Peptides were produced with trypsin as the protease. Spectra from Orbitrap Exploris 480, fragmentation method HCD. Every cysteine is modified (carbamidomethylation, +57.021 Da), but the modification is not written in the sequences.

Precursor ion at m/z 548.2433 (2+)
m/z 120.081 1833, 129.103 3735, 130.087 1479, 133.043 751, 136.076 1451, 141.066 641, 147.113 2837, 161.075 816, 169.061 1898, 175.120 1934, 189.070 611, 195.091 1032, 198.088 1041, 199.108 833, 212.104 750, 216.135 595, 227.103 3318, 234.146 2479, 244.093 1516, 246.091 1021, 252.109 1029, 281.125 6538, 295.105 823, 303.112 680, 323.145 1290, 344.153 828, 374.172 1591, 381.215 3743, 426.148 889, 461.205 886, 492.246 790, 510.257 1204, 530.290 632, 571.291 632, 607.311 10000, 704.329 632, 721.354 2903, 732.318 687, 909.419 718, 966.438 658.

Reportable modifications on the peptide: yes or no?
No, none.

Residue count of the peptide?
It has 10 residues.

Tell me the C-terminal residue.
Lysine, written K.

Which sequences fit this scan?
1. EGGMNPEFSK [0.99]

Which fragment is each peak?
y1 +K at 147.113, y2 +S at 234.146, y3 +F at 381.215, y4 +E at 510.257, y5 +P at 607.311, y6 +N at 721.354, y8 +GM at 909.419, y9 +G at 966.438, b3 +EGG at 244.093, y1-18 at 129.103, y1-17 at 130.087, y2-18 at 216.135, y4-18 at 492.246, y6-17 at 704.329, b2-18 at 169.061, int(GM-28) at 161.075, int(GM) at 189.070, int(PE-28) at 199.108, int(NP) at 212.104, int(PE) at 227.103, int(MN) at 246.091, int(GMN) at 303.112, int(PEF) at 374.172, int(PEFS) at 461.205, imm(F) at 120.081